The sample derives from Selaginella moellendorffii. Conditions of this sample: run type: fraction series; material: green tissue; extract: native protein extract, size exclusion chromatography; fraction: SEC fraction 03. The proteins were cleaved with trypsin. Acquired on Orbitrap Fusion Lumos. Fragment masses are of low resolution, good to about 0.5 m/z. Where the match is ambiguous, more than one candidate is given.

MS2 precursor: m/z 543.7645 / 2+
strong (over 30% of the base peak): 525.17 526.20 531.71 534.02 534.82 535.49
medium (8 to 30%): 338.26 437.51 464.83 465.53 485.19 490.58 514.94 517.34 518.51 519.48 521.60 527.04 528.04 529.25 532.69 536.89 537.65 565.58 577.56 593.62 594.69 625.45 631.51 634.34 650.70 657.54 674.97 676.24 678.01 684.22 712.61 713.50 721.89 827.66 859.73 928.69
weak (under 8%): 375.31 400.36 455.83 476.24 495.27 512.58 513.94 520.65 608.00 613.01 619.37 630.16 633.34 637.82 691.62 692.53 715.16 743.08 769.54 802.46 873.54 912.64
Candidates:
#1 SATDFQVYR (very high, 99%)
PTMs: none
Formula: C48H71N13O16
Calculated mass: 1085.5142 Da
Precursor error: +0.3 ppm
Explained intensity: 20%
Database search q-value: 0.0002
Observed mass: 1085.514 Da
Residues the ladder does not order: S1-A2
Peaks accounted for: y(2) (338.26), b(4) (375.31), y(3) (437.51), p-H2O++ (534.82), y(4) (565.58), b(6)-NH3 (633.34), y(5) (712.61), y(6) (827.66), b(8) (912.64), y(7) (928.69)